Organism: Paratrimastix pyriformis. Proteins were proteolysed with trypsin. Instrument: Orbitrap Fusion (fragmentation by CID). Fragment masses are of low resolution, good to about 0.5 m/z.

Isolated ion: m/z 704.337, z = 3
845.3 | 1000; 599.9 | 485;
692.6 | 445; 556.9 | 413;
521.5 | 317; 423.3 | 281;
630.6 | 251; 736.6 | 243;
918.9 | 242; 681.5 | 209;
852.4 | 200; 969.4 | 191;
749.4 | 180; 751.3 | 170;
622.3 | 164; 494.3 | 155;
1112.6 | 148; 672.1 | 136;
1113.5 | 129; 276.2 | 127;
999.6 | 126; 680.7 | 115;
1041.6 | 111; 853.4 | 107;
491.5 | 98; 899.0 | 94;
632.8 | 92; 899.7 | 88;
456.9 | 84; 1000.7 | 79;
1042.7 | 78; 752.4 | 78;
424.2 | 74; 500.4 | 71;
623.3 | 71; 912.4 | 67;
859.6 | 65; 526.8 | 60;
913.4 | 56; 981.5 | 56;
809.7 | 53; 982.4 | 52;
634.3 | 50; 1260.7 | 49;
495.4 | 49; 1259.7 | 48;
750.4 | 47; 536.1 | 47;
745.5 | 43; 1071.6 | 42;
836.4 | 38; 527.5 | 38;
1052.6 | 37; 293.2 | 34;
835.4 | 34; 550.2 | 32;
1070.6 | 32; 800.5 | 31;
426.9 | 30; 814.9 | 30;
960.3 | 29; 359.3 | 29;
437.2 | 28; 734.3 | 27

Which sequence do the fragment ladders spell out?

Precursor m/z 704.337, charge 3+, neutral mass 2109.989 Da.

y ladder (C-terminus first), start = water + proton (19.018):
y2 276.2: +257.2 = a gap, perhaps A + W, or C(+57.02) + P, or E + Q, or R + T
y3 423.3: +147.1 = F
y4 494.3: +71.0 = A
y5 622.3: +128.0 = Q
y6 751.3: +129.0 = E
y7 852.4: +101.1 = T
y8 999.6: +147.2 = F
y9 1070.6: +71.0 = A
Last y ion to whole peptide (MH+): 1040.4 = a stretch of undetermined residues

Beginning at a proton (1.007), read the b ions from the N-terminus:
b1 359.3: +358.3 = E with the terminal +229.16
b 634.3: +275.0 = a gap, perhaps C(+57.02) + D, or F + Q, or M(+15.99) + Q
b 749.4: +115.1 = D
b 912.4: +163.0 = Y
b 1041.6: +129.2 = E
b 1112.6: +71.0 = A
b 1259.7: +147.1 = F

From these steps alone: (+229.16)-E(275.0 Da)DYEAFTEQAF(257.2 Da).

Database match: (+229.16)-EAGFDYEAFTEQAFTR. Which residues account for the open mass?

AGF accounts for the 275.0 gap (calc. 275.127).
TR accounts for the 257.2 gap (calc. 257.149).
The peptide's calculated mass is 2109.985 Da.

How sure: very high
Peaks accounted for: 276.2 y(2); 423.3 y(3); 494.3 y(4); 622.3 y(5); 751.3 y(6); 852.4 y(7); 426.9 y(7)²⁺; 999.6 y(8); 500.4 y(8)²⁺; 1070.6 y(9); 536.1 y(9)²⁺; 599.9 y(10)²⁺; 359.3 b(1); 634.3 b(4); 749.4 b(5); 912.4 b(6); 456.9 b(6)²⁺; 1041.6 b(7); 521.5 b(7)²⁺; 1112.6 b(8); 556.9 b(8)²⁺; 1259.7 b(9); 630.6 b(9)²⁺; 680.7 b(10)²⁺; 745.5 b(11)²⁺; 809.7 b(12)²⁺; 845.3 b(13)²⁺; 918.9 b(14)²⁺; 969.4 b(15)²⁺; 981.5 y(8)-H2O; 491.5 y(8)-H2O²⁺; 1052.6 y(9)-H2O; 672.1 b(10)-H2O²⁺; 736.6 b(11)-H2O²⁺; 800.5 b(12)-H2O²⁺; 424.2 y(3) 13C; 495.4 y(4) 13C; 623.3 y(5) 13C; 750.4 b(5) 13C; 752.4 y(6) 13C; 853.4 y(7) 13C; 1000.7 y(8) 13C; 1042.7 b(7) 13C; 1113.5 b(8) 13C